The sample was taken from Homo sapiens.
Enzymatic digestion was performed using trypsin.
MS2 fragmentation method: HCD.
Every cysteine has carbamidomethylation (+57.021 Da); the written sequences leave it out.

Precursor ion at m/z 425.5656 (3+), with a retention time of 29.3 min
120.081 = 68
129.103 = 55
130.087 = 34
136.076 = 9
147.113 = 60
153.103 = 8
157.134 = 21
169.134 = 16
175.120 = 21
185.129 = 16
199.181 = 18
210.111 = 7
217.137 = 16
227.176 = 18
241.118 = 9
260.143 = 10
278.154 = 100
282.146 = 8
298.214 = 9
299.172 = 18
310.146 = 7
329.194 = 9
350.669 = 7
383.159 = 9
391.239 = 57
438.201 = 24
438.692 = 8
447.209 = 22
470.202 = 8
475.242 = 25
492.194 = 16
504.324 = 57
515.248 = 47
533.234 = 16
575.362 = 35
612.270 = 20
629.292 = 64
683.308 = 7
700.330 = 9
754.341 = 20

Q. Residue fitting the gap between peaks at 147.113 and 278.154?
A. It works out to 131.041, which fits methionine (M) (residue mass 131.040).

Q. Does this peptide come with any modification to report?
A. Yes (acetylation on the N-terminus).

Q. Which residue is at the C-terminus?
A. K, that is, lysine.

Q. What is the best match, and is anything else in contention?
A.
1) (+42.01)-KETNNAAIIMK: 0.99

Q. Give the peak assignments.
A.
  147.113 y(1)
  278.154 y(2)
  391.239 y(3)
  504.324 y(4)
  575.362 y(5)
  515.248 b(4)
  629.292 b(5)
  700.330 b(6)
  350.669 b(6)²⁺
  129.103 y(1)-H2O
  130.087 y(1)-NH3
  260.143 y(2)-H2O
  282.146 b(2)-H2O
  612.270 b(5)-NH3
  683.308 b(6)-NH3
  754.341 b(7)-NH3
  157.134 internal AI-CO
  185.129 internal AI
  199.181 internal II-CO
  227.176 internal II
  298.214 internal AII

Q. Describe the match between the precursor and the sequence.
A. The expected m/z is 425.5640, making the error +3.9 ppm.